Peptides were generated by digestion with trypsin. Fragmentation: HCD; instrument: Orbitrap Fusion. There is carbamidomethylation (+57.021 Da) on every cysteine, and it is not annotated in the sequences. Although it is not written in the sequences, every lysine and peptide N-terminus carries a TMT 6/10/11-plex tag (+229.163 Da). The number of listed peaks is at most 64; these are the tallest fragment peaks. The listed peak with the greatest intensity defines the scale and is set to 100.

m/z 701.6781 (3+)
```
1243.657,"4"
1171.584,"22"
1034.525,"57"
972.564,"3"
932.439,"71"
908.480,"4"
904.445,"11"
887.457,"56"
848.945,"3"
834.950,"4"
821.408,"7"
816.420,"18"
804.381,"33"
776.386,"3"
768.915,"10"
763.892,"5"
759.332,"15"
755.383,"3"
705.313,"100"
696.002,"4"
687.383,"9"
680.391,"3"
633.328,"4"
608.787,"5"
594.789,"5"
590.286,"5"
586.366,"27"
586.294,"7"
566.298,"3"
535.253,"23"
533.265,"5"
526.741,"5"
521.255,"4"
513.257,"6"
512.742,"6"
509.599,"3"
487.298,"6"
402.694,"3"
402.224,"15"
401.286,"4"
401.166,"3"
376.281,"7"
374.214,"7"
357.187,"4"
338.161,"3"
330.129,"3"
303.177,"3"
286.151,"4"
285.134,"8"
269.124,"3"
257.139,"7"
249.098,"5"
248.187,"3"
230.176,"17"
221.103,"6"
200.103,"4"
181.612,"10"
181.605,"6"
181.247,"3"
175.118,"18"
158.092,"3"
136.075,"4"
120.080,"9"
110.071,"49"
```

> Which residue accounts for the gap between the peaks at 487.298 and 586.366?
Subtraction gives 99.068, which matches the residue mass of valine (V) (99.068).

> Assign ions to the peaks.
175.118 → y1 +R
303.177 → y2 +Q
374.214 → y3 +A
487.298 → y4 +I
586.366 → y5 +V
816.420 → y7 +DD
887.457 → y8 +A
1034.525 → y9 +F
1171.584 → y10 +H
586.294 → y10++
402.224 → b2 +GD
533.265 → b3 +M
590.286 → b4 +G
705.313 → b5 +D
804.381 → b6 +V
932.439 → b7 +Q
535.253 → b8++ +H
608.787 → b9++ +F
759.332 → b12++ +ADD
158.092 → y1-NH3
286.151 → y2-NH3
357.187 → y3-NH3
526.741 → b8-NH3++
776.386 → a6
904.445 → a7
696.002 → parent-NH3+++
200.103 → internal-AQ
257.139 → internal-HF-CO
285.134 → internal-HF
330.129 → internal-DDV
401.166 → internal-ADDV
110.071 → Imm-H
120.080 → Imm-F

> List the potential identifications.
GDMGDVQHFADDVIAQR (0.99)

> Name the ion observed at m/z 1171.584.
m/z 1171.584 represents y10, namely the last 10 residues (HFADDVIAQR), charge 1+.

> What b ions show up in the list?
b2, b3, b4, b5, b6, b7, b8, b9 and b12.